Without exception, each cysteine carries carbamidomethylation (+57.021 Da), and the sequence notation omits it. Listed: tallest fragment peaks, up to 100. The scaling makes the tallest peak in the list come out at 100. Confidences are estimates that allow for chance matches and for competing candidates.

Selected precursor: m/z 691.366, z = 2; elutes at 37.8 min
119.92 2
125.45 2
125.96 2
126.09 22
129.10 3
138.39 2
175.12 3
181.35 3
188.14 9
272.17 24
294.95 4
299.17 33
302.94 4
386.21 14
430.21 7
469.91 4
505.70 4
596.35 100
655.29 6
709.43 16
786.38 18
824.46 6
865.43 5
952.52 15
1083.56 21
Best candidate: (+42.01)-KQMQDIPINPR, 0.99
Modifications: acetylation on the N-terminus | Monoisotopic mass: 1380.7184 Da | Share of listed intensity explained: 81% | Bonds covered: 8 of 10 | From protein: DNA polymerase iota (POLI, Q9UNA4) | Protein positions: 575-585 | Organism: Homo sapiens | Order taken from the database: K1-Q2, P7-I8
Peak identities: y1+ 175.12 | y2+ 272.17 | b2+ 299.17 | y3+ 386.21 | b3+ 430.21 | y5+ 596.35 | b5-H2O+ 655.29 | y6+ 709.43 | b6+ 786.38 | y7+ 824.46 | b7-H2O+ 865.43 | y8+ 952.52 | y9+ 1083.56

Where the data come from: The material is from Homo sapiens. enzyme=trypsin. Fragmentation by HCD.